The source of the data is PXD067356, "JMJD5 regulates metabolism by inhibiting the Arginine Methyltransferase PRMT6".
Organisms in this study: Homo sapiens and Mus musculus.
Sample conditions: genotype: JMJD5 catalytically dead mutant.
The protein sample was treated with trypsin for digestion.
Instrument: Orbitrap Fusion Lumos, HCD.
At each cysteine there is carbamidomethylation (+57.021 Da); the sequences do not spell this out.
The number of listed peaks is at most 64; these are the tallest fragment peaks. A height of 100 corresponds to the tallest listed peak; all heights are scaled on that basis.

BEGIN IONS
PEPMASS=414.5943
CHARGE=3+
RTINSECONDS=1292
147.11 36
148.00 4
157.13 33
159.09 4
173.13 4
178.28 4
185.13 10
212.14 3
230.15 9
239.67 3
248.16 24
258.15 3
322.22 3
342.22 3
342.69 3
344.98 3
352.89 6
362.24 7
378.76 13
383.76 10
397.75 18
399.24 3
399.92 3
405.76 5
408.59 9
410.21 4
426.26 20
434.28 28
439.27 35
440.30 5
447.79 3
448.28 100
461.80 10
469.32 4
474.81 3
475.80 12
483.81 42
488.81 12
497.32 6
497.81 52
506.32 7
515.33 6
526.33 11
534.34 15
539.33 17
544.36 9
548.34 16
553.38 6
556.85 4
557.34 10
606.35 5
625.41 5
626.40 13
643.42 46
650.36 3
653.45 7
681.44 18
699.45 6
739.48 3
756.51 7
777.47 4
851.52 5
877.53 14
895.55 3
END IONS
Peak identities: 147.11 = y1; 248.16 = y2; 448.28 = y4; 606.35 = y6; 362.24 = b6 2+; 397.75 = b7 2+; 895.55 = b8; 497.81 = b9 2+; 548.34 = b10 2+; 230.15 = y2-H2O; 534.34 = y10-H2O 2+; 506.32 = b4-NH3; 777.47 = b7-NH3; 877.53 = b8-H2O; 439.27 = b8-H2O 2+; 488.81 = b9-H2O 2+; 539.33 = b10-H2O 2+; 408.59 = parent-H2O 3+
Sequence: RRPILSATVTK, very strong
Modified residues: none; Theoretical neutral mass: 1240.7616 Da; Precursor error: -0.4 ppm; Bonds covered: 6 of 10; Measured neutral mass: 1240.761 Da; Stretches of unproven order: R1-L5